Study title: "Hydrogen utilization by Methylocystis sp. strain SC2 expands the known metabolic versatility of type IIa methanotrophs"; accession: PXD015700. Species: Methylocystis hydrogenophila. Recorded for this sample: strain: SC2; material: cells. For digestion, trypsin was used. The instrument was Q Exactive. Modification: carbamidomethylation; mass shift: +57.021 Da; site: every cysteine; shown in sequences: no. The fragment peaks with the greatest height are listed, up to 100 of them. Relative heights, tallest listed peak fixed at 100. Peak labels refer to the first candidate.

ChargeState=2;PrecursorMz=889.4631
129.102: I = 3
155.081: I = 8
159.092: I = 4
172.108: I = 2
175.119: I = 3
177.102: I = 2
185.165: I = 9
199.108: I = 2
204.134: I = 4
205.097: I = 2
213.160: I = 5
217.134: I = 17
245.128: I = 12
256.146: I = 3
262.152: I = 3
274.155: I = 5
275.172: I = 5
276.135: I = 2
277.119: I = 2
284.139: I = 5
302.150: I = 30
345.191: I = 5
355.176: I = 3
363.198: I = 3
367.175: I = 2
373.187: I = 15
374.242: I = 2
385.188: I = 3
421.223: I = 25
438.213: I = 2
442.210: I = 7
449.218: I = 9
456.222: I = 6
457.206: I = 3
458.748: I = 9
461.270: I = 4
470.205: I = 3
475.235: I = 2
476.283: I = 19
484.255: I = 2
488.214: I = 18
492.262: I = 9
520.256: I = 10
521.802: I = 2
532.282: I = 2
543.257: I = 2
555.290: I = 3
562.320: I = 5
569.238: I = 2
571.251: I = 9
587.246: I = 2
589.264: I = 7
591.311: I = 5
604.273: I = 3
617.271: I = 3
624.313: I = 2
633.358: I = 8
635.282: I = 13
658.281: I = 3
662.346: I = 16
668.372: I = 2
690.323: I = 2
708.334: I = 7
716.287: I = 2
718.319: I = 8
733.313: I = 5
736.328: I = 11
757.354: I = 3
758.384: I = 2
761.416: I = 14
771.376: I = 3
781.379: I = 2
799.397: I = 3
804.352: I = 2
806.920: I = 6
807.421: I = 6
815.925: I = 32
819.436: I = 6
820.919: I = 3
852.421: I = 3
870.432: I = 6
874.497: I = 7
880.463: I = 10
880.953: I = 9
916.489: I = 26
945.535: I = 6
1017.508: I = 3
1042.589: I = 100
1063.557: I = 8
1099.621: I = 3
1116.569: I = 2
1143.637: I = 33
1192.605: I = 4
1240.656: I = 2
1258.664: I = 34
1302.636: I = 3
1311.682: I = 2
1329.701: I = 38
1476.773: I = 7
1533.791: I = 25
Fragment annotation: [(175.119, "y1"), (262.152, "y2"), (363.198, "y3"), (476.283, "y4"), (591.311, "y5"), (662.346, "y6"), (761.416, "y7"), (874.497, "y8"), (945.535, "y9"), (1042.589, "y10"), (521.802, "y10^2"), (1143.637, "y11"), (1258.664, "y12"), (1329.701, "y13"), (1476.773, "y14"), (1533.791, "y15"), (815.925, "y16^2"), (245.128, "b2"), (302.150, "b3"), (449.218, "b4"), (520.256, "b5"), (635.282, "b6"), (736.328, "b7"), (1017.508, "b10"), (1116.569, "b11"), (1302.636, "b13"), (345.191, "y3-H2O"), (1240.656, "y12-H2O"), (1311.682, "y13-H2O"), (806.920, "y16-H2O^2"), (284.139, "b3-H2O"), (617.271, "b6-H2O"), (718.319, "b7-H2O"), (217.134, "a2"), (274.155, "a3"), (421.223, "a4"), (492.262, "a5"), (708.334, "a7"), (880.953, "parent-NH3^2"), (155.081, "internal PG"), (177.102, "internal GF-CO"), (185.165, "internal LV-CO"), (199.108, "internal TP"), (205.097, "internal GF"), (213.160, "internal LV"), (276.135, "internal GFA"), (373.187, "internal PGFA"), (488.214, "internal PGFAD"), (589.264, "internal PGFADT"), (807.421, "y16-H2O^2 iso1")]
What it could be:
1) FPGFADTPALVADLTSR 0.99
Modifications: none
Theoretical neutral mass: 1776.9046 Da
Matched intensity: 75%
Protein: Chitooligosaccharide deacetylase (F7D13_06580, A0ABX6EGB6)
Order not shown by the fragments: none